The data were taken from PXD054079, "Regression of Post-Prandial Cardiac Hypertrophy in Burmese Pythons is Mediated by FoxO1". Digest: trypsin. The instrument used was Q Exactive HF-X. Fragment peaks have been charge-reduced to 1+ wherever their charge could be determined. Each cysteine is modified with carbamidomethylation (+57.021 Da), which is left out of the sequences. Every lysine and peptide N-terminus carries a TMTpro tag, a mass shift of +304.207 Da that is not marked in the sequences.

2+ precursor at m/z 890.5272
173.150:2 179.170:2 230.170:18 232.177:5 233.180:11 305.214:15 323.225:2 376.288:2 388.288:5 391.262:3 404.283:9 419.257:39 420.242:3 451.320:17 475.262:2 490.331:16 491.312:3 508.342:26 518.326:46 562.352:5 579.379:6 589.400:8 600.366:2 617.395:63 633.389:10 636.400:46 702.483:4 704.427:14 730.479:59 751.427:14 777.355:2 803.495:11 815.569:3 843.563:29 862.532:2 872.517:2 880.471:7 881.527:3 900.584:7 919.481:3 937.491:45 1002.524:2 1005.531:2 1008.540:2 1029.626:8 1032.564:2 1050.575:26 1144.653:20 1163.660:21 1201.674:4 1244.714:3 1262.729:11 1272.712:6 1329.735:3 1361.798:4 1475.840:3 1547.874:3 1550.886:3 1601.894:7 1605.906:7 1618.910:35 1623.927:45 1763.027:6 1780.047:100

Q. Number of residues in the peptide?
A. 12 residues long.

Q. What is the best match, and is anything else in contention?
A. NVVLLGEDGAGK
Match confidence: very high
Next best: none in contention

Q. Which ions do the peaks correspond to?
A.
y1+ 451.320
y2+ 508.342
y3+ 579.379
y4+ 636.400
y5+ 751.427
y6+ 880.471
y7+ 937.491
y8+ 1050.575
y9+ 1163.660
y10+ 1262.729
y11+ 1361.798
b1+ 419.257
b2+ 518.326
b3+ 617.395
b4+ 730.479
b5+ 843.563
b6+ 900.584
b7+ 1029.626
b8+ 1144.653
b9+ 1201.674
b10+ 1272.712
b11+ 1329.735
y2-NH3+ 491.312
y3-NH3+ 562.352
y7-H2O+ 919.481
y8-H2O+ 1032.564
y10-H2O+ 1244.714
b3-NH3+ 600.366
a1+ 391.262
a2+ 490.331
a3+ 589.400
a4+ 702.483
a5+ 815.569
parent-H2O++ 881.527
parent+ 1780.047
tag ion 305.214

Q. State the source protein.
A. Dynein light intermediate chain (DYNC1LI1, A0A9F2PLC5), residues 73 to 84.

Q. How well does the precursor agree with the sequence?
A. Computed m/z 890.5266, giving +0.6 ppm error.

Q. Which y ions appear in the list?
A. y1, y2, y3, y4, y5, y6, y7, y8, y9, y10 and y11.

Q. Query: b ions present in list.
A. b1, b2, b3, b4, b5, b6, b7, b8, b9, b10 and b11.